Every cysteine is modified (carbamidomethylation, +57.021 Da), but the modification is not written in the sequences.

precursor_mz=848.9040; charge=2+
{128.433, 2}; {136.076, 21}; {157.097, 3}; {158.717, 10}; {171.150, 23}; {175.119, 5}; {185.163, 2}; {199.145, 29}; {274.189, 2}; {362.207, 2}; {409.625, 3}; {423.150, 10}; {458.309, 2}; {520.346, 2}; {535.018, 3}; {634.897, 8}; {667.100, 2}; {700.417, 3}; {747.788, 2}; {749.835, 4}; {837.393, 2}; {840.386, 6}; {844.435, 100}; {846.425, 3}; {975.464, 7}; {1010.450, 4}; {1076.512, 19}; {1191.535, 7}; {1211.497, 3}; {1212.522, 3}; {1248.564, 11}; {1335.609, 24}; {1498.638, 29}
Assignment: VVYSGDTMPCEALVR
Estimated confidence: confident, 99%
Modifications: only the fixed ones | Theoretical neutral mass: 1695.7960 Da | Precursor mass error: -1.5 ppm | Explained intensity: 85% | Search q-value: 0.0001 | From protein: Zinc phosphodiesterase ELAC protein 2 (ELAC2, Q9BQ52) | Protein's organism: Homo sapiens | Measured neutral mass: 1695.793 Da | Stretches of unproven order: P9-E11, A12-L13
Annotation:
m/z 136.08: imm(Y)
m/z 171.15: a2
m/z 175.12: y1
m/z 199.15: b2
m/z 274.19: y2
m/z 362.21: b3
m/z 423.15: YSGD internal
m/z 458.31: y4
m/z 749.84: y13 2+
m/z 840.39: p-NH3 2+
m/z 844.44: y7
m/z 975.46: y8
m/z 1076.51: y9
m/z 1191.54: y10
m/z 1248.56: y11
m/z 1335.61: y12
m/z 1498.64: y13

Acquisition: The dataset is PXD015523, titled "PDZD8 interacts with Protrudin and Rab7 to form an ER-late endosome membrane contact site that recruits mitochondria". Material from Homo sapiens was analysed. Digestion of the proteins employed trypsin. Acquisition was done on Q Exactive Plus. The software merged each recognised isotope cluster into one peak at charge 1.